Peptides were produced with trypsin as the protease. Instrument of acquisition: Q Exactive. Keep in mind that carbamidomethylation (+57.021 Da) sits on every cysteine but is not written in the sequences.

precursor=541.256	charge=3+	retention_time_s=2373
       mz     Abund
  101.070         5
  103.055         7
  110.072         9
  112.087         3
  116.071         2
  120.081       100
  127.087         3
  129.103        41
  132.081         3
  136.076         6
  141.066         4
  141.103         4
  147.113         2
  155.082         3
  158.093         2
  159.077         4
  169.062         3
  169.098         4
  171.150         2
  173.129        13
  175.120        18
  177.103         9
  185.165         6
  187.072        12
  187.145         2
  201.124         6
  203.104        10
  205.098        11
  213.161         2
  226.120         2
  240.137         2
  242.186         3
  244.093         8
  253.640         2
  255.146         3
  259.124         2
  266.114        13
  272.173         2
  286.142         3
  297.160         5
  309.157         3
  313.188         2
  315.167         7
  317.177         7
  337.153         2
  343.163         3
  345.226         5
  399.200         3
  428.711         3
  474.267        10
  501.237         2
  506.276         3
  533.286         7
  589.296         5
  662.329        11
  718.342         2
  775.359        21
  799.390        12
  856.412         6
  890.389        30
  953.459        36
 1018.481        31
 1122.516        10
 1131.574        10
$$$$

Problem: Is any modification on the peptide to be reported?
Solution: No, there is none to report.

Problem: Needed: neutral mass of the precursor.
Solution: Neutral mass = 3 × (m/z − 1.00728) = 1620.746 Da.

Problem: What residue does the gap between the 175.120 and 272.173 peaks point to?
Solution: gap=97.053; residue=proline (P); residue mass=97.053

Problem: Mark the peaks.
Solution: 101.07 = Imm-Q | 110.07 = Imm-H | 112.09 = Imm-R-NH3 | 120.08 = Imm-F | 127.09 = int. GP-CO | 141.10 = int. PA-CO | 155.08 = int. GP | 158.09 = y1-NH3 | 159.08 = a2 | 169.06 = b2-H2O | 169.10 = int. PA | 175.12 = y1 | 187.07 = b2 | 226.12 = int. GPA | 244.09 = int. EN | 255.15 = y2-NH3 | 266.11 = b3-H2O | 272.17 = y2 | 297.16 = int. PAQ | 337.15 = b4-H2O | 428.71 = y7++ | 533.29 = y4 | 662.33 = y5 | 718.34 = y12++ | 799.39 = y6 | 856.41 = y7 | 953.46 = y8 | 1122.52 = y9-NH3

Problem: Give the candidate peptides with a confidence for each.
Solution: EGPAQWPGHENFPR
Est. probability: 99%
Could also be: none found
Probably mixed in: FGEGVIKDGEDEAVR, charge 3, m/z 540.94; its peaks: 205.10 = b2 | 345.23 = y3 | 474.27 = y4 | 589.30 = y5 | 775.36 = y7 | 890.39 = y8 | 1018.48 = y9 | 1131.57 = y10